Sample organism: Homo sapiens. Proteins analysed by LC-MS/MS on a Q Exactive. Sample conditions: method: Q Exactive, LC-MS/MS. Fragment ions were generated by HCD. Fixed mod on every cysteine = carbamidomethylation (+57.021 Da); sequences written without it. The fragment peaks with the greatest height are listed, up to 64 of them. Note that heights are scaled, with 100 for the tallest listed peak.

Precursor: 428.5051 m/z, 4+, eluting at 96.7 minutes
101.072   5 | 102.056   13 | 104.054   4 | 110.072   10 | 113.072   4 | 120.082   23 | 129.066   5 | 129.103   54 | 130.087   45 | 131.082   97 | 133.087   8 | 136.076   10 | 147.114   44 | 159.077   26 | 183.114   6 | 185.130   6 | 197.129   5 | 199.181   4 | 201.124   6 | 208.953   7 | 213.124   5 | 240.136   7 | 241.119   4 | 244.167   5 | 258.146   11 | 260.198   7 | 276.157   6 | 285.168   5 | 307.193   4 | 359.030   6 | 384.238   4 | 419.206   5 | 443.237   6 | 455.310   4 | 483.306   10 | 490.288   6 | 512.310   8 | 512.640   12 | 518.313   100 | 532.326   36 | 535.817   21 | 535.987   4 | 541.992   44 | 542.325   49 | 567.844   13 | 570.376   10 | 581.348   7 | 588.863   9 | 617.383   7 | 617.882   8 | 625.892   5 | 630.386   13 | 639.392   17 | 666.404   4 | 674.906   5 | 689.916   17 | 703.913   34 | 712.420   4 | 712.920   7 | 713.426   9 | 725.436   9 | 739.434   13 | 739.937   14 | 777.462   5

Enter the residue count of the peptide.
16 residues long.

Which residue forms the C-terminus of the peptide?
Lysine, written K.

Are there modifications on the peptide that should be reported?
No, nothing to report.

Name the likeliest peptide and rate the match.
SAGARVVPVRLDLTEK
Conf.: confident

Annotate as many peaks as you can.
int AG-CO	101.072
imm. E	102.056
int AG	129.066
y(1)-H2O+	129.103
y(1)-NH3+	130.087
a(2)+	131.082
y(1)+	147.114
b(2)+	159.077
int VP	197.129
y(2)-H2O+	258.146
y(2)+	276.157
int GAR	285.168
int GARV	384.238
b(5)+	443.237
y(4)+	490.288
y(14)+++	518.313
y(9)++	535.817
y(15)+++	541.992
y(15)+++ 13C	542.325
y(13)-NH3++	739.937

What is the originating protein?
Gamma-glutamyl hydrolase (GGH, Q92820), residues 66 to 81.